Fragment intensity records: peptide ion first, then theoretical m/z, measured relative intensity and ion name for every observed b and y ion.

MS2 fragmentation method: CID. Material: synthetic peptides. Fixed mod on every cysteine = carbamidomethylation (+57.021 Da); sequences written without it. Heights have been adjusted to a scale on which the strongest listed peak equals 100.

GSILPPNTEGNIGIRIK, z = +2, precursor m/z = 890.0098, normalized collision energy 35
• 258.145(1%) <b3>
• 371.229(3%) <b4>
• 416.298(1%) <y3>
• 468.282(1%) <b5>
• 500.301(1%) <y9++>
• 529.382(1%) <y4>
• 565.334(1%) <b6>
• 586.404(3%) <y5>
• 656.373(2%) <y12++>
• 679.377(1%) <b7>
• 699.488(1%) <y6>
• 704.899(100%) <y13++>
• 760.415(1%) <b15++>
• 761.441(9%) <y14++>
• 780.425(1%) <b8>
• 813.531(1%) <y7>
• 870.552(4%) <y8>
• 909.468(1%) <b9>
• 966.489(1%) <b10>
• 999.595(2%) <y9>
• 1080.532(1%) <b11>
• 1100.642(1%) <y10>
• 1193.616(1%) <b12>
• 1214.685(1%) <y11>
• 1250.638(1%) <b13>
• 1311.738(4%) <y12>
• 1363.722(1%) <b14>
• 1408.791(29%) <y13>
• 1519.823(1%) <b15>
• 1521.875(1%) <y14>
• 1632.907(1%) <b16>
• 1634.959(1%) <y15>

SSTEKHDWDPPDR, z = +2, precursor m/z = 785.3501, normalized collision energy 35
• 276.119(1%) <b3>
• 290.146(1%) <y2>
• 387.199(2%) <y3>
• 405.162(1%) <b4>
• 484.251(88%) <y4>
• 486.215(1%) <b8++>
• 519.225(1%) <y8++>
• 533.257(1%) <b5>
• 583.273(1%) <y9++>
• 599.278(1%) <y5>
• 670.315(1%) <b6>
• 698.294(1%) <b12++>
• 698.318(1%) <y11++>
• 741.834(1%) <y12++>
• 900.385(3%) <y7>
• 971.422(2%) <b8>
• 1037.443(8%) <y8>
• 1086.449(100%) <b9>
• 1165.538(1%) <y9>
• 1183.501(1%) <b10>
• 1280.554(1%) <b11>
• 1294.581(1%) <y10>
• 1395.581(3%) <b12>
• 1395.629(3%) <y11>

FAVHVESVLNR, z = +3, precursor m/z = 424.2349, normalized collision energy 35
• 175.119(2%) <y1>
• 201.627(4%) <y3++>
• 219.113(13%) <b2>
• 228.124(1%) <b4++>
• 251.161(3%) <y4++>
• 277.658(2%) <b5++>
• 289.162(13%) <y2>
• 294.677(4%) <y5++>
• 318.181(4%) <b3>
• 342.179(17%) <b6++>
• 359.198(2%) <y6++>
• 385.695(6%) <b7++>
• 402.246(43%) <y3>
• 408.732(7%) <y7++>
• 435.229(4%) <b8++>
• 455.240(8%) <b4>
• 477.262(9%) <y8++>
• 491.771(2%) <b9++>
• 501.314(7%) <y4>
• 526.796(100%) <y9++>
• 548.793(1%) <b10++>
• 554.309(3%) <b5>
• 562.315(23%) <y10++>
• 588.346(16%) <y5>
• 683.351(5%) <b6>
• 717.389(4%) <y6>
• 770.383(9%) <b7>
• 816.457(4%) <y7>
• 869.452(4%) <b8>
• 982.536(1%) <b9>

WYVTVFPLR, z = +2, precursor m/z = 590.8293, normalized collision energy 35
• 175.119(1%) <y1>
• 288.203(2%) <y2>
• 316.200(1%) <y5++>
• 350.150(41%) <b2>
• 385.256(19%) <y3>
• 416.258(2%) <y7++>
• 449.218(31%) <b3>
• 532.324(100%) <y4>
• 550.266(13%) <b4>
• 631.393(52%) <y5>
• 649.334(30%) <b5>
• 732.440(63%) <y6>
• 796.403(7%) <b6>
• 831.509(81%) <y7>
• 893.456(2%) <b7>
• 994.572(3%) <y8>
• 1006.540(2%) <b8>

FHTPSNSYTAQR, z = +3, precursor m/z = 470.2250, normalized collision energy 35
• 143.071(1%) <b2++>
• 152.092(1%) <y2++>
• 175.119(22%) <y1>
• 187.611(5%) <y3++>
• 238.135(39%) <y4++>
• 242.121(1%) <b4++>
• 285.135(33%) <b2>
• 303.178(36%) <y2>
• 319.666(45%) <y5++>
• 342.659(15%) <b6++>
• 363.182(27%) <y6++>
• 374.215(100%) <y3>
• 386.175(66%) <b7++>
• 386.182(66%) <b3>
• 420.204(10%) <y7++>
• 463.720(17%) <y8++>
• 475.262(92%) <y4>
• 483.235(1%) <b4>
• 512.246(2%) <y9++>
• 518.230(83%) <b9++>
• 553.749(70%) <b10++>
• 562.770(4%) <y10++>
• 570.267(9%) <b5>
• 617.778(17%) <b11++>
• 631.300(3%) <y11++>
• 638.326(59%) <y5>
• 684.310(23%) <b6>
• 725.358(15%) <y6>
• 771.342(29%) <b7>
• 839.401(1%) <y7>
• 926.433(1%) <y8>
• 934.405(12%) <b8>
• 1035.453(1%) <b9>

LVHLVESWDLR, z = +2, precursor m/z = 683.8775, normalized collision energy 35
• 213.160(1%) <b2>
• 281.689(1%) <b5++>
• 288.203(28%) <y2>
• 338.674(1%) <y5++>
• 346.211(1%) <b6++>
• 350.219(24%) <b3>
• 403.196(3%) <y6++>
• 403.230(3%) <y3>
• 452.730(1%) <y7++>
• 463.303(17%) <b4>
• 482.766(1%) <b8++>
• 509.272(1%) <y8++>
• 540.280(1%) <b9++>
• 562.371(18%) <b5>
• 577.801(100%) <y9++>
• 589.309(5%) <y4>
• 596.822(1%) <b10++>
• 627.336(5%) <y10++>
• 676.341(13%) <y5>
• 691.414(5%) <b6>
• 778.446(4%) <b7>
• 805.384(31%) <y6>
• 904.452(48%) <y7>
• 964.525(3%) <b8>
• 1017.536(26%) <y8>
• 1079.552(21%) <b9>
• 1154.595(4%) <y9>
• 1192.636(2%) <b10>
• 1253.664(1%) <y10>

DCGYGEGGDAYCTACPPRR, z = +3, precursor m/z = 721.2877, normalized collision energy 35
• 263.166(1%) <y4++>
• 276.065(6%) <b2>
• 331.220(1%) <y2>
• 333.086(6%) <b3>
• 343.182(1%) <y5++>
• 378.700(1%) <y6++>
• 428.273(1%) <y3>
• 429.224(1%) <y7++>
• 496.150(6%) <b4>
• 509.239(1%) <y8++>
• 525.326(1%) <y4>
• 553.171(2%) <b5>
• 590.771(2%) <y9++>
• 626.290(4%) <y10++>
• 682.214(6%) <b6>
• 683.803(4%) <y11++>
• 685.356(6%) <y5>
• 712.314(12%) <y12++>
• 739.235(1%) <b7>
• 740.825(38%) <y13++>
• 756.393(1%) <y6>
• 796.257(1%) <b8>
• 805.346(12%) <y14++>
• 833.857(100%) <y15++>
• 857.441(1%) <y7>
• 911.284(1%) <b9>
• 915.388(23%) <y16++>
• 943.899(96%) <y17++>
• 982.321(1%) <b10>
• 994.372(1%) <b18++>
• 1017.472(1%) <y8>
• 1023.914(1%) <y18++>
• 1145.384(1%) <b11>
• 1180.535(1%) <y9>
• 1251.572(1%) <y10>
• 1305.415(1%) <b12>
• 1477.500(1%) <b14>
• 1480.642(1%) <y13>
• 1609.685(1%) <y14>
• 1637.530(1%) <b15>

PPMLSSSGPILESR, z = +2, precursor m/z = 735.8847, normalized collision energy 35
• 262.151(30%) <y2>
• 326.153(16%) <b3>
• 386.222(2%) <y7++>
• 391.194(9%) <y3>
• 439.237(23%) <b4>
• 473.254(1%) <y9++>
• 504.278(15%) <y4>
• 526.269(19%) <b5>
• 573.312(2%) <y11++>
• 613.301(11%) <b6>
• 617.362(5%) <y5>
• 638.832(3%) <y12++>
• 687.358(63%) <y13++>
• 700.333(7%) <b7>
• 714.414(32%) <y6>
• 757.355(6%) <b8>
• 771.436(42%) <y7>
• 854.408(49%) <b9>
• 858.468(44%) <y8>
• 945.500(54%) <y9>
• 967.492(12%) <b10>
• 1032.532(100%) <y10>
• 1080.576(12%) <b11>
• 1145.616(59%) <y11>
• 1209.618(39%) <b12>
• 1276.657(28%) <y12>
• 1296.650(28%) <b13>
• 1373.709(14%) <y13>

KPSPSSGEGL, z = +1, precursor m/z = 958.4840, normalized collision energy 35
• 313.187(3%) <b3>
• 318.166(1%) <y3>
• 375.187(2%) <y4>
• 410.240(4%) <b4>
• 462.219(7%) <y5>
• 497.272(7%) <b5>
• 549.251(1%) <y6>
• 584.304(12%) <b6>
• 641.325(7%) <b7>
• 646.304(100%) <y7>
• 733.336(51%) <y8>
• 770.368(43%) <b8>
• 827.389(14%) <b9>
• 830.389(42%) <y9>

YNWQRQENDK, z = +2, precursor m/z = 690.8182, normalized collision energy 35
• 262.140(15%) <y2>
• 278.114(20%) <b2>
• 317.146(2%) <y5++>
• 376.183(28%) <y3>
• 395.196(1%) <y6++>
• 464.193(12%) <b3>
• 503.230(3%) <b7++>
• 505.225(12%) <y4>
• 552.265(100%) <y8++>
• 560.252(5%) <b8++>
• 592.251(14%) <b4>
• 609.286(61%) <y9++>
• 617.765(25%) <b9++>
• 633.284(14%) <y5>
• 748.353(32%) <b5>
• 789.385(34%) <y6>
• 876.411(22%) <b6>
• 917.444(26%) <y7>
• 1005.454(76%) <b7>
• 1103.523(22%) <y8>
• 1119.497(37%) <b8>
• 1217.566(11%) <y9>
• 1234.524(73%) <b9>

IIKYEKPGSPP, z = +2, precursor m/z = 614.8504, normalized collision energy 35
• 213.123(13%) <y2>
• 227.175(6%) <b2>
• 300.155(6%) <y3>
• 324.192(2%) <b5++>
• 355.270(7%) <b3>
• 356.187(3%) <y7++>
• 357.177(2%) <y4>
• 388.239(2%) <b6++>
• 454.230(16%) <y5>
• 465.276(4%) <b8++>
• 501.766(100%) <y9++>
• 518.334(16%) <b4>
• 557.319(60%) <b10++>
• 558.308(27%) <y10++>
• 582.325(27%) <y6>
• 647.376(7%) <b5>
• 711.367(18%) <y7>
• 775.471(5%) <b6>
• 872.524(2%) <b7>
• 874.430(58%) <y8>
• 929.545(5%) <b8>
• 1002.525(20%) <y9>
• 1016.578(19%) <b9>
• 1113.630(6%) <b10>
• 1115.609(1%) <y10>

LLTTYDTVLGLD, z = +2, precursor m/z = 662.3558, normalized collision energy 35
• 227.175(4%) <b2>
• 247.129(14%) <y2>
• 304.150(35%) <y3>
• 328.223(10%) <b3>
• 417.234(71%) <y4>
• 429.271(12%) <b4>
• 516.303(26%) <y5>
• 592.334(49%) <b5>
• 617.350(98%) <y6>
• 707.361(36%) <b6>
• 732.377(52%) <y7>
• 808.409(18%) <b7>
• 895.441(17%) <y8>
• 907.477(70%) <b8>
• 996.488(17%) <y9>
• 1020.561(72%) <b9>
• 1077.583(100%) <b10>
• 1097.536(2%) <y10>
• 1190.667(18%) <b11>

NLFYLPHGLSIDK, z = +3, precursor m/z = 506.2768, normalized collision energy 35
• 147.113(1%) <y1>
• 188.116(1%) <y3++>
• 228.134(7%) <b2>
• 262.140(1%) <y2>
• 288.174(1%) <y5++>
• 375.203(4%) <b3>
• 375.224(4%) <y3>
• 385.214(1%) <y7++>
• 433.740(2%) <y8++>
• 443.235(1%) <b7++>
• 462.256(1%) <y4>
• 471.745(2%) <b8++>
• 490.282(2%) <y9++>
• 528.287(1%) <b9++>
• 538.266(1%) <b4>
• 571.803(18%) <b10++>
• 571.814(18%) <y10++>
• 575.340(1%) <y5>
• 628.345(1%) <b11++>
• 632.361(1%) <y6>
• 645.348(100%) <y11++>
• 651.350(1%) <b5>
• 701.890(1%) <y12++>
• 748.403(1%) <b6>
• 769.420(1%) <y7>
• 866.473(1%) <y8>
• 979.557(1%) <y9>

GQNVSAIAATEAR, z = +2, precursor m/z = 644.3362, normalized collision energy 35
• 186.087(2%) <b2>
• 246.156(6%) <y2>
• 300.130(7%) <b3>
• 366.206(1%) <y7++>
• 375.199(12%) <y3>
• 399.199(25%) <b4>
• 445.241(1%) <y9++>
• 476.246(25%) <y4>
• 486.231(7%) <b5>
• 547.283(37%) <y5>
• 551.796(5%) <y11++>
• 557.268(15%) <b6>
• 615.826(1%) <y12++>
• 618.321(55%) <y6>
• 670.352(22%) <b7>
• 731.405(34%) <y7>
• 741.389(21%) <b8>
• 802.442(24%) <y8>
• 812.426(16%) <b9>
• 889.474(100%) <y9>
• 913.474(11%) <b10>
• 988.542(10%) <y10>
• 1042.516(4%) <b11>
• 1102.585(14%) <y11>
• 1113.553(3%) <b12>